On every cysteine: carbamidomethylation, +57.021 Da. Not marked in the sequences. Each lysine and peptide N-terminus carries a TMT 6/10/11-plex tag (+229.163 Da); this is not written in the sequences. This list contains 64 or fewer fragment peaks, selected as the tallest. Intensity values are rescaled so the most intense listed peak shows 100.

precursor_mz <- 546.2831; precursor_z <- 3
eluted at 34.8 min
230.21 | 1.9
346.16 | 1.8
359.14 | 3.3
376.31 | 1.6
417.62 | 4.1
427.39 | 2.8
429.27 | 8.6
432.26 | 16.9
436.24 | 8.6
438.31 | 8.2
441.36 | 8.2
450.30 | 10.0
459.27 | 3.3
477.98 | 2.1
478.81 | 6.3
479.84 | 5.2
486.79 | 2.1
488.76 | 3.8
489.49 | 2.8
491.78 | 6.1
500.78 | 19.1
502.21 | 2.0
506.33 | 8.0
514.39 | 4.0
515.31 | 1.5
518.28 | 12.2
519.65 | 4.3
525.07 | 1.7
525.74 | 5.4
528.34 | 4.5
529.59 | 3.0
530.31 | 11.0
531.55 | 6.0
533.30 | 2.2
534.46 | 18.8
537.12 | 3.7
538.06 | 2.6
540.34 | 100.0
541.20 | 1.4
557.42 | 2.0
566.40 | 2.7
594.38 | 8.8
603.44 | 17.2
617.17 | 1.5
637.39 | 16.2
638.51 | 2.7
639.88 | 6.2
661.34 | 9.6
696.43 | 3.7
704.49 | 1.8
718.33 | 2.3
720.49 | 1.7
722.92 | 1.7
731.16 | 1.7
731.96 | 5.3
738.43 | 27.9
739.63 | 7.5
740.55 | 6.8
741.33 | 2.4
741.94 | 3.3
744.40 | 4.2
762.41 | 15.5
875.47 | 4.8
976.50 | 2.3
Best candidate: SDTQTHTMFLAR
Probability: 99%
Also possible: none close
Modified residues: only the fixed ones | Chemical formula: C67[13C]4H114N19[15N]O22S | Matched intensity: 65% | Backbone bonds with an ion: 10 of 11 | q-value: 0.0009 | Order not shown by the fragments: S1-D2
Ions assigned: 429.27 -> y(7)-H2O++, 432.26 -> b(2), 438.31 -> y(7)++, 441.36 -> b(6)-H2O++, 450.30 -> b(6)++, 488.76 -> y(8)++, 500.78 -> b(7)++, 506.33 -> y(4), 533.30 -> b(3), 540.34 -> parent-H2O+++, 566.40 -> b(8)++, 594.38 -> y(10)-H2O++, 603.44 -> y(10)++, 637.39 -> y(5), 638.51 -> y(5) isotope, 639.88 -> b(9)++, 661.34 -> b(4), 696.43 -> b(10)++, 731.96 -> b(11)++, 738.43 -> y(6), 744.40 -> b(5)-H2O, 762.41 -> b(5), 875.47 -> y(7), 976.50 -> y(8)

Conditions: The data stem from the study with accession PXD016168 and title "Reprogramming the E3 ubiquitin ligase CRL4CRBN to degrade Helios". The analysed material came from Homo sapiens. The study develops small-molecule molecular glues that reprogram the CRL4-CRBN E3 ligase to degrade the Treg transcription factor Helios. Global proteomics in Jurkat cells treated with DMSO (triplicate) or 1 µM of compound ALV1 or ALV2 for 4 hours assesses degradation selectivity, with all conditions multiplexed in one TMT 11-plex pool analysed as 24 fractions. Conditions of this sample: run type: fraction series; strain: Jurkat; material: cells; health: T-cell acute lymphoblastic leukemia cell line; time: 4 hours; tmt channels: vehicle (DMSO) x3, ALV1 1 µM, ALV2 1 µM; fraction: 10. For digestion, trypsin was used. Precursors were fragmented using CID; instrument: Orbitrap Fusion Lumos. The fragment scans are low resolution (about ±0.5 m/z).